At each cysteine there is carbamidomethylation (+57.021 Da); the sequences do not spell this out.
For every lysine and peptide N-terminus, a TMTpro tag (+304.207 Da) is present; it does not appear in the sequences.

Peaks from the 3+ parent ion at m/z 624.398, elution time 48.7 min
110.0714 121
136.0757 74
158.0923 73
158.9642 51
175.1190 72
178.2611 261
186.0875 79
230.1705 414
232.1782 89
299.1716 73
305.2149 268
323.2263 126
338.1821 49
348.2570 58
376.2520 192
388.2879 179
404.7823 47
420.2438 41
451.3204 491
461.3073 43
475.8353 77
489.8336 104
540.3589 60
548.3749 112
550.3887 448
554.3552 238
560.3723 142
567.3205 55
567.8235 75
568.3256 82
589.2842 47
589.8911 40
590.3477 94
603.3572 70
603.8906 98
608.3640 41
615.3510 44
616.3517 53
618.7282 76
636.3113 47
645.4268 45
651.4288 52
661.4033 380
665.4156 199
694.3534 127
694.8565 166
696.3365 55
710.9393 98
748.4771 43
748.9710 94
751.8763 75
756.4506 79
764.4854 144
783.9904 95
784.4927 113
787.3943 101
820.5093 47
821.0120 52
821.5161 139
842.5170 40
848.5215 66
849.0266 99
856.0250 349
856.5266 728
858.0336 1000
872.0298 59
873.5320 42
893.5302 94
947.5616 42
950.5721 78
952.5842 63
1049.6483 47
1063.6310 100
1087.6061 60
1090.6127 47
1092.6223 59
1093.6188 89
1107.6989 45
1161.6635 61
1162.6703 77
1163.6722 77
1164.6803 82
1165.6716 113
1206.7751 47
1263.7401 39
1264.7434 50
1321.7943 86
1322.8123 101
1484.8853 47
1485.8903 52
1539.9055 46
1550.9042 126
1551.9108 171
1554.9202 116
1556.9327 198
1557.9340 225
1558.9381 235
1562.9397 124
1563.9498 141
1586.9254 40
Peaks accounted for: 451.3204 y1; 550.3887 y2; 665.4156 y3; 764.4854 y4; 893.5302 y5; 1063.6310 y7; 748.4771 y8(2+); 376.2520 b1; 404.7823 b2(2+); 489.8336 b4(2+); 1107.6989 b5; 554.3552 b5(2+); 1206.7751 b6; 603.8906 b6(2+); 1321.7943 b7; 661.4033 b7(2+); 710.9393 b8(2+); 348.2570 a1; 618.7282 p-17(3+); 305.2149 cleaved tag
Suggested sequence: AKGLEVDVK
Confidence: near certain
Also possible: none close
Formula: C66[13C]21H150N14[15N]6O23
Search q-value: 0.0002
Protein: AHNAK nucleoprotein (Ahnak, E9Q616)
Residues whose order the peaks leave open: G3-L4

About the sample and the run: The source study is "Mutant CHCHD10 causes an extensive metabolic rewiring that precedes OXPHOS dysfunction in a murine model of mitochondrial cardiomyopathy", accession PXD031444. Species of origin: Mus musculus. Proteolytic enzyme: trypsin. The mass spectrometer used was Orbitrap Fusion Lumos, with HCD as the fragmentation method.